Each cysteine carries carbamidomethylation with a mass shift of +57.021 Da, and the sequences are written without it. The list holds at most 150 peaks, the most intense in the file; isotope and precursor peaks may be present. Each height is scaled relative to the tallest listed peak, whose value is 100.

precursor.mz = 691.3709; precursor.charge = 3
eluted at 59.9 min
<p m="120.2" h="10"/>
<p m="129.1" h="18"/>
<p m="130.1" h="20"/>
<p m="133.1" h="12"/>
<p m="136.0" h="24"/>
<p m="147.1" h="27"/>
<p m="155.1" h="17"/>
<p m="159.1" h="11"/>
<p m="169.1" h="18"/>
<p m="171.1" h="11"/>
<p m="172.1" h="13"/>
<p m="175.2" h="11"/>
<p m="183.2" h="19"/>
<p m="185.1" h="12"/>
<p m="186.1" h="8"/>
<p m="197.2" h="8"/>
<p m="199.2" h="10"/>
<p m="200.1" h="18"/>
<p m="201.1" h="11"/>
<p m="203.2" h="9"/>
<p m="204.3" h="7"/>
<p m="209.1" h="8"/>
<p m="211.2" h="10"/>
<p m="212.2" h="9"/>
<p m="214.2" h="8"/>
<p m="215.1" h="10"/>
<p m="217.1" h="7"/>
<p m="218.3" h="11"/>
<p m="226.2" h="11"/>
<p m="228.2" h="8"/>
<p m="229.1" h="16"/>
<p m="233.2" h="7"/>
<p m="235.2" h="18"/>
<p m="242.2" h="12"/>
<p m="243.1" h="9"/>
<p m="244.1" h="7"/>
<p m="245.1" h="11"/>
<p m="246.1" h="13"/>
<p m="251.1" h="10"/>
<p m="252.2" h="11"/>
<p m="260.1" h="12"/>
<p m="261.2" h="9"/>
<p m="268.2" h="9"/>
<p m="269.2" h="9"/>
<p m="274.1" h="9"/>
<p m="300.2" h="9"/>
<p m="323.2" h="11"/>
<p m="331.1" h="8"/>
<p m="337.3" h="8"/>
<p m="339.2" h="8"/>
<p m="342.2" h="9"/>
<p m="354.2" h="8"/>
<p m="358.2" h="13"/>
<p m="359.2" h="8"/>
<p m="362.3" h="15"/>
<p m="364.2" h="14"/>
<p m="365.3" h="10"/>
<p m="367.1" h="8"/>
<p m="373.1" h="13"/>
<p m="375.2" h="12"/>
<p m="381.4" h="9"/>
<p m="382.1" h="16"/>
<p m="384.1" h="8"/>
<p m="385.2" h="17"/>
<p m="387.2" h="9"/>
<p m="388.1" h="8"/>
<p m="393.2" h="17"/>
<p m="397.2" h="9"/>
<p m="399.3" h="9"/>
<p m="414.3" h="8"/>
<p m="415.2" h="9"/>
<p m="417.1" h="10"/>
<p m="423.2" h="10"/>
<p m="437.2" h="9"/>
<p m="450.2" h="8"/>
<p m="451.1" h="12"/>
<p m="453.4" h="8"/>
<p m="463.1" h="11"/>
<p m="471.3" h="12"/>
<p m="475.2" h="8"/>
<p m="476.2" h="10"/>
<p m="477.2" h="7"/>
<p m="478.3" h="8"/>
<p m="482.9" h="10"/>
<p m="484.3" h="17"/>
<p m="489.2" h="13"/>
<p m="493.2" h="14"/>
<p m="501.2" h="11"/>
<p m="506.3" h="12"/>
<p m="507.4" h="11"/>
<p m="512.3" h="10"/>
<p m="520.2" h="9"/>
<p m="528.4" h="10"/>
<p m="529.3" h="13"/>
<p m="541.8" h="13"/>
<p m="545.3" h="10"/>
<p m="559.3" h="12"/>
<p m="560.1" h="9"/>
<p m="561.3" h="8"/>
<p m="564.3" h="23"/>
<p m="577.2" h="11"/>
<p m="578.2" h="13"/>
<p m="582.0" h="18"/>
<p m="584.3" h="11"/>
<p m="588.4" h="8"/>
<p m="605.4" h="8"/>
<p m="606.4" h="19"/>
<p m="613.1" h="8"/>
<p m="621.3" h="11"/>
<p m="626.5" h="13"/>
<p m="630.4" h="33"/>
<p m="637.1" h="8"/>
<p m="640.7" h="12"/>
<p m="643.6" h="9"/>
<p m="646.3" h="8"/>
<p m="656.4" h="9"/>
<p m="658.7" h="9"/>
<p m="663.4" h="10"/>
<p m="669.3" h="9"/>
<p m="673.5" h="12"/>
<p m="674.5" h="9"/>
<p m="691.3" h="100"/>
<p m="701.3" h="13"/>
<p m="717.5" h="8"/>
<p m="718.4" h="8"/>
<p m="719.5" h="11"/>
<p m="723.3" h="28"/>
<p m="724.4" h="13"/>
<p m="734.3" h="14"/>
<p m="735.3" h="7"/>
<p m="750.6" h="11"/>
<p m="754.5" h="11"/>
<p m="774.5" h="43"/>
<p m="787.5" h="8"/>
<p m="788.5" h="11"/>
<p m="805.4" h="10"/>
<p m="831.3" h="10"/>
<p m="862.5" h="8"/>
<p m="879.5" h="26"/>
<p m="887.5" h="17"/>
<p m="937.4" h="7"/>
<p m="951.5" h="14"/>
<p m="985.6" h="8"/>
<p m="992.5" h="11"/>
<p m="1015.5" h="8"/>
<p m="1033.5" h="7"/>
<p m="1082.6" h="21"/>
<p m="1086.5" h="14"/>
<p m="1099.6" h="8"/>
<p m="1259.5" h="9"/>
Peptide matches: {"EIIHLLCIEPMPHSAIAK": "near certain"}
Share of listed intensity explained: 15%; Backbone bonds with an ion: 12 of 17; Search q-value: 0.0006; Protein's organism: Homo sapiens
Matched peaks: y1-H2O 129.1 | y1 147.1 | y2-H2O 200.1 | y2 218.3 | y3 331.1 | y7^2 362.3 | y5 489.2 | b4 493.2 | b5 606.4 | y6 626.5 | b6 719.5 | y7 723.3 | y7 isotope 724.4 | y13^2 734.3 | b7 879.5 | y9 951.5 | b8 992.5

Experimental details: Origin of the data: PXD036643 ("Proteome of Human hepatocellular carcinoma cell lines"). The sample analysed here came from Homo sapiens. Cells lysed in T-PER with sonication, FASP trypsin digestion, high-pH reversed-phase tip fractionation into six fractions; nanoLC C18 80-min gradient on Orbitrap Fusion Lumos, DDA with HCD and ion-trap MS2. Sample details: run type: fraction series; strain: HCCLM3; material: cultured cells; health: hepatocellular carcinoma; medium: DMEM with 10% fetal bovine serum; extract: whole-cell lysate tryptic peptides, high-pH reversed-phase fractionated; fraction: 6. Digestion of the proteins employed trypsin. Fragment ions were generated by HCD. Fragment masses are of low resolution, good to about 0.5 m/z.